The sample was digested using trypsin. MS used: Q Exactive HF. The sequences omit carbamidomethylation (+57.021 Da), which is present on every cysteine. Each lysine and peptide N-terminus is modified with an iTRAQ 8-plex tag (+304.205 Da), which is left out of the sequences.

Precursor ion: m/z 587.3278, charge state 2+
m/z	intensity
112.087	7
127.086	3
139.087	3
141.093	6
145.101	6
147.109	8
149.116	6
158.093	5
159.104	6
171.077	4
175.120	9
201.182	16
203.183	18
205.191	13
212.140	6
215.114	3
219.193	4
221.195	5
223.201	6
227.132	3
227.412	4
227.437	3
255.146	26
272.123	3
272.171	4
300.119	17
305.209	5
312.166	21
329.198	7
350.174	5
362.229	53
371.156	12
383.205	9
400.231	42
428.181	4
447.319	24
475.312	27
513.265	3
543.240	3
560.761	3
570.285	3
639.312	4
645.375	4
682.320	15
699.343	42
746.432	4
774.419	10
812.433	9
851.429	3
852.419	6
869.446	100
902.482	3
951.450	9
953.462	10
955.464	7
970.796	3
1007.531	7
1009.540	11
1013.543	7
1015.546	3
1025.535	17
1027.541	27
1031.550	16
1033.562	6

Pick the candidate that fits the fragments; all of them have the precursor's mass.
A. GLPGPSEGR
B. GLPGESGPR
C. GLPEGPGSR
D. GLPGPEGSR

Result: B, GLPGESGPR. Matched ions (b and y): 6 for A, 9 for B, 6 for C and 6 for D.

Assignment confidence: 0.95
Fragment annotation: 175.120 is y1; 272.171 is y2; 329.198 is y3; 699.343 is y7; 350.174 is y7²⁺; 812.433 is y8; 362.229 is b1; 475.312 is b2; 902.482 is b7; 158.093 is y1-NH3; 255.146 is y2-NH3; 312.166 is y3-NH3; 682.320 is y7-NH3; 447.319 is a2; 371.156 is PGES internal; 112.087 is immonium R-NH3